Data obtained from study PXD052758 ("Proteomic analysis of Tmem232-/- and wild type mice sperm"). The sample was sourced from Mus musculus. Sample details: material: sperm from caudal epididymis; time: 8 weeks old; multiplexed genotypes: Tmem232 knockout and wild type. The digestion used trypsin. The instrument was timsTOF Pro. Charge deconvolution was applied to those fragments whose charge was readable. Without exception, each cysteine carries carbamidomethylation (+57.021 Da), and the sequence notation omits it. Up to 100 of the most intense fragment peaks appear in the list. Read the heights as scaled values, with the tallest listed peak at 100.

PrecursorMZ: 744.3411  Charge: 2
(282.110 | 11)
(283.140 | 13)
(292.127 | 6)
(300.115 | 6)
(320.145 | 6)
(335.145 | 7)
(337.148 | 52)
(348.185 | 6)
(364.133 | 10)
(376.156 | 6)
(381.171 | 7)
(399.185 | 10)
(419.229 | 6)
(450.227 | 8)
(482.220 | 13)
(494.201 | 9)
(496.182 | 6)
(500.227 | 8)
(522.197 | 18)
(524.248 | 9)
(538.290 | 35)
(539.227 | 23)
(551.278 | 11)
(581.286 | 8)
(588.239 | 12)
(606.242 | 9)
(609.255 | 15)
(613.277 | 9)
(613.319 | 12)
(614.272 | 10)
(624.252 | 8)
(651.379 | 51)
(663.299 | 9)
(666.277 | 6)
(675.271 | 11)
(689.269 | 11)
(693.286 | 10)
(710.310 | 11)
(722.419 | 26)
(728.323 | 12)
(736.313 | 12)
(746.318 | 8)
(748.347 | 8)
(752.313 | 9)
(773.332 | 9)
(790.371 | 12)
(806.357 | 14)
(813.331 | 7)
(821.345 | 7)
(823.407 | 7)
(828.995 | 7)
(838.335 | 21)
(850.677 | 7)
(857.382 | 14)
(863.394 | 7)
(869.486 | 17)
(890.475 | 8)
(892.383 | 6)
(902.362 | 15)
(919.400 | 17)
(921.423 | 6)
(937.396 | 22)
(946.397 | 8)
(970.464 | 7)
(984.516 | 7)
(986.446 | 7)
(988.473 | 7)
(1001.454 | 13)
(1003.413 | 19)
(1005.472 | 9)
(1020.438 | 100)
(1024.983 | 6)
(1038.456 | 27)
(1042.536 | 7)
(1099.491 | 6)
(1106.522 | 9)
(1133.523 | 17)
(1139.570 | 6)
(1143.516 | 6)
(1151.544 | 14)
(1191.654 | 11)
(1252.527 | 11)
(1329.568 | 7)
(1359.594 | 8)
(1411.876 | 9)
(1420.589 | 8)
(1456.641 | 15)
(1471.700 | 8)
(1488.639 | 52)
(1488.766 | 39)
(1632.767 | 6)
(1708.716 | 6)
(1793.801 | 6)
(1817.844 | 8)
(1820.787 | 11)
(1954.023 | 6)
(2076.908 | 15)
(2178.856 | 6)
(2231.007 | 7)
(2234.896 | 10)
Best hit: YFGGNPDSVTIFGN
How sure: 85%
Next best: -
Modifications: none | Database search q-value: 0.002 | Measured neutral mass: 1486.668 Da | Termini: one end was not made by the enzyme | Order not shown by the fragments: Y1-N5, P6-S8, F12-N14
What each peak is: 283.140 [a2] | 300.115 [internal PDS] | 337.148 [y3] | 399.185 [internal PDSV] | 419.229 [internal TIFG] | 450.227 [y4] | 522.197 [b5-NH3] | 539.227 [b5] | 551.278 [y5] | 613.319 [internal PDSVTI] | 838.335 [b8] | 919.400 [b9-H2O] | 937.396 [b9] | 1020.438 [b10-H2O] | 1038.456 [b10] | 1133.523 [b11-H2O] | 1151.544 [b11]